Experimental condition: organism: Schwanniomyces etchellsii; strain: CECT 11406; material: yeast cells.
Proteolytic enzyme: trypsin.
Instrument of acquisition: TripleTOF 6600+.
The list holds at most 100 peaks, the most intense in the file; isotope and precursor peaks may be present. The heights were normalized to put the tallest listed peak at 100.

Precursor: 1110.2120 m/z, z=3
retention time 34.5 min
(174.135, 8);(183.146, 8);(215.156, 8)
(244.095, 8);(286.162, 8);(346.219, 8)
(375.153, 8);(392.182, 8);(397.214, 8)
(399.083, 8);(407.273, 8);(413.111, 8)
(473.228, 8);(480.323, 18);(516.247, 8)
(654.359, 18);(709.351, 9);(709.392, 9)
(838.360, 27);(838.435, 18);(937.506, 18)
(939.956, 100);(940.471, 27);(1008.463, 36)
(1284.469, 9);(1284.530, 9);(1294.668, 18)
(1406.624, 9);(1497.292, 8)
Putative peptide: RFFEEEGLLEVTPPC[+57.0215]MVQTQVEGGSTLFK (confidence 0.90)
Formula: C148H230N36O47S2; Precursor mass error: -0.4 ppm; Explained intensity: 57%; Bonds covered: 8 of 28; Residues whose order the peaks leave open: R1-E6, G7-L8, L9-T12, P13-V17, Q18-Q20, G23-T26, L27-K29
Peak assignments:
* 939.956 = y17^2
* 1008.463 = b8
* 838.360 = b6
* 838.435 = y8
* 937.506 = y9
* 1294.668 = y12
* 709.392 = y7
* 244.095 = EGG internal
* 286.162 = b2-H2O
* 407.273 = y3